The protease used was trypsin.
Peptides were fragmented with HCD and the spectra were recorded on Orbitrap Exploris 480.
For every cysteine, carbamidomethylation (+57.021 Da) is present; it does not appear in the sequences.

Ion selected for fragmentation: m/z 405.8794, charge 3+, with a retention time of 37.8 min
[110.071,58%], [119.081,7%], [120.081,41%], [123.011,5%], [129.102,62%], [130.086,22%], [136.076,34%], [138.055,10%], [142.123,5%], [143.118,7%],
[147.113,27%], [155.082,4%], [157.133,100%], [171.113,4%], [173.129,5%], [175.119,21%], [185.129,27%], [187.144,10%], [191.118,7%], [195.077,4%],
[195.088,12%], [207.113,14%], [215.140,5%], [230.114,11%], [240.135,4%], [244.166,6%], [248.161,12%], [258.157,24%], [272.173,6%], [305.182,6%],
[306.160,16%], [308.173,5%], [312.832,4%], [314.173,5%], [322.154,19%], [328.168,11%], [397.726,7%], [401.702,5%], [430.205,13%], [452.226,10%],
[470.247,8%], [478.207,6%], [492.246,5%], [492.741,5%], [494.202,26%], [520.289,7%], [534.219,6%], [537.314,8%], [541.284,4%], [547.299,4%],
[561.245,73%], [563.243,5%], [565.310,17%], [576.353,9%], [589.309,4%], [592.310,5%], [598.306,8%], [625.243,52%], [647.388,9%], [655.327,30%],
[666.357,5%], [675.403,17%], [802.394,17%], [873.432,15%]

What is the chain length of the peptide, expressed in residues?
Length: 12 residues.

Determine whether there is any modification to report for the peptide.
No, nothing to report.

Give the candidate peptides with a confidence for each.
{"ITQAFGGAGHTR": "99%"}

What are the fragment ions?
{"110.07": "Imm-H", "120.08": "Imm-F", "175.12": "y1", "187.14": "a2", "215.14": "b2", "258.16": "y2-H2O", "328.17": "y7²⁺", "401.70": "y8²⁺", "470.25": "y4", "492.25": "y10-H2O²⁺", "492.74": "y10-NH3²⁺", "541.28": "y5", "598.31": "y6", "655.33": "y7", "802.39": "y8", "873.43": "y9"}
Likely co-fragmented peptide: HGLSGLTK [z=2] - y1 147.11, b2 195.09, y2 248.16, b3 308.17, b5 452.23, b6 565.31, b7 666.36, y7 675.40